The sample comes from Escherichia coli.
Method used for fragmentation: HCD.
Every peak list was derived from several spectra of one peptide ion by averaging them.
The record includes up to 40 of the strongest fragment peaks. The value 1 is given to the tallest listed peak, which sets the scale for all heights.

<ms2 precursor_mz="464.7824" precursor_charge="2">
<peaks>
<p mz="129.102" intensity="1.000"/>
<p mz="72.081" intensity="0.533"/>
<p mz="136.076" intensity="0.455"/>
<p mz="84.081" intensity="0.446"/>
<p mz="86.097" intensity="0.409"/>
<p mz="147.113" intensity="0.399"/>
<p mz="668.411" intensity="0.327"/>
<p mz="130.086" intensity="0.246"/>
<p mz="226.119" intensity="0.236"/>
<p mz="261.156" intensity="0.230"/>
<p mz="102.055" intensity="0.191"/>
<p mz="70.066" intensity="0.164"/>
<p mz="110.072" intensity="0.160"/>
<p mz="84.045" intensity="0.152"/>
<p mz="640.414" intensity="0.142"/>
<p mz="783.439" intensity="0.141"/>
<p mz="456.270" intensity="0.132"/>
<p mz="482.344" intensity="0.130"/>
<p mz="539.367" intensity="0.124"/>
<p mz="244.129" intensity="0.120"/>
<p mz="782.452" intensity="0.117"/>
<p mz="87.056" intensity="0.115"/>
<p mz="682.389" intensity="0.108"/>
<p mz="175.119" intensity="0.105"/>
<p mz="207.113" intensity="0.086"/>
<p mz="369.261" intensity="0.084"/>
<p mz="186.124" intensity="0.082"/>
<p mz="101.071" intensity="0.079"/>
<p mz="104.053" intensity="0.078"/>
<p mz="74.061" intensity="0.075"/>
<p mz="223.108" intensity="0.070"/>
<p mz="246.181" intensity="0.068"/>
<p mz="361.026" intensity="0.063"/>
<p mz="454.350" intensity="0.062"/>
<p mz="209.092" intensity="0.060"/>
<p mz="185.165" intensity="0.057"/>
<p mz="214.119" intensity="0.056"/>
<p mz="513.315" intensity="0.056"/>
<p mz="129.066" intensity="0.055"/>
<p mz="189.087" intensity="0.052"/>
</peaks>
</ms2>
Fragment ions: {"147.113": "y(1) +K", "261.156": "y(2) +N", "369.261": "b(3) +RVL", "482.344": "b(4) +L", "539.367": "b(5) +G", "668.411": "b(6) +E", "782.452": "b(7) +N", "129.102": "y(1)-18", "130.086": "y(1)-17", "244.129": "y(2)-17", "454.350": "a(4)", "640.414": "a(6)", "456.270": "precursor-17^2+", "72.081": "imm. V", "84.045": "imm. E-18", "84.081": "imm. K-17", "86.097": "imm. L/I", "87.056": "imm. N", "102.055": "imm. E"}
Rank 1: RVLLGENK
P(correct): 0.99
Other contenders: none in contention
Modified residues: none | Formula: C40H73N13O12 | Theoretical neutral mass: 927.5502 Da | Species: Escherichia coli